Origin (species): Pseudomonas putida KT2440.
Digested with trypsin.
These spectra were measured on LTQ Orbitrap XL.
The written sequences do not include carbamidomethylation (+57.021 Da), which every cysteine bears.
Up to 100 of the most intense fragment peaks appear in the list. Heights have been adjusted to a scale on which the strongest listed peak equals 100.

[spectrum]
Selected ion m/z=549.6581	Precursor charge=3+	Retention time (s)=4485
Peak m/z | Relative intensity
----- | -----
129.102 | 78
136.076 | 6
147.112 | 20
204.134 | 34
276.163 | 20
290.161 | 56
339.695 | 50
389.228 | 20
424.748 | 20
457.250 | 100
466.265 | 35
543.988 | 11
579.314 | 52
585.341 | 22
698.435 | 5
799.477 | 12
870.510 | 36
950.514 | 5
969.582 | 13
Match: RVWHVVATLKPGQR, probability 99%
Modifications: none; Chemical formula: C75H123N25O17; Monoisotopic mass: 1645.9529 Da; Intensity explained: 71%; Bond coverage: 7 of 13; From protein: DUF1329 domain-containing protein (PP_0766, Q88PT2); Position in protein: 345-358; Neutral mass: 1645.952 Da
What each peak is:
457.250 y4
290.161 b4(2+)
579.314 b4
339.695 b5(2+)
870.510 y8
466.265 b8-H2O(2+)
585.341 y5
389.228 b6(2+)
424.748 b7(2+)
969.582 y9
799.477 y7
698.435 y6